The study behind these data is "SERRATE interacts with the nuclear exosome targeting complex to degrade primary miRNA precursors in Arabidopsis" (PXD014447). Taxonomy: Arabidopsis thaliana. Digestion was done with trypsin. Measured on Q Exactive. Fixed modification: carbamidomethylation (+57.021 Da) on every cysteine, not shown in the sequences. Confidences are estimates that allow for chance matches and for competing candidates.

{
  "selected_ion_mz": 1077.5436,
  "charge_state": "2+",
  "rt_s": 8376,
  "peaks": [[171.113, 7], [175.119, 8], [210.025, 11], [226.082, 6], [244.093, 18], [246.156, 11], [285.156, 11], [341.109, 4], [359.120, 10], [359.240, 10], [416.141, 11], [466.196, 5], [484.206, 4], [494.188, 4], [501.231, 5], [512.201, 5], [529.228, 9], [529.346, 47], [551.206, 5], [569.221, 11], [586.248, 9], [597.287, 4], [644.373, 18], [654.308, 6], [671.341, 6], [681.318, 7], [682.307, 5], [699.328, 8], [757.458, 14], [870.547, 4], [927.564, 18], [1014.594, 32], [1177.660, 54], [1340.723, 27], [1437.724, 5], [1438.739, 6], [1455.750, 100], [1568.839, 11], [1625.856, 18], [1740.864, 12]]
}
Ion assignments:
y13: 1455.750
y11: 1177.660
y5: 529.346
y10: 1014.594
y12: 1340.723
internal NE: 244.093
y6: 644.373
y9: 927.564
y15: 1625.856
y7: 757.458
y2: 246.156
b3: 285.156
internal NEDG: 416.141
b6-NH3: 569.221
y14: 1568.839
internal NED: 359.120
y3: 359.240
b6: 586.248
b5: 529.228
b7: 699.328
y1: 175.119
b2: 171.113
b7-H2O: 681.318
a7: 671.341
internal NE-H2O: 226.082
b7-NH3: 682.307
a5: 501.231
b5-NH3: 512.201
y8: 870.547
internal NED-H2O: 341.109
Peptide: GINEDGIN(deam)YYSGLIDGLIAR, 0.99
Mods: deamidation on N8
Chemical formula: C95H148N24O33
Calculated mass: 2153.0641 Da
Precursor error: +4.0 ppm
Bonds covered: 16 of 19
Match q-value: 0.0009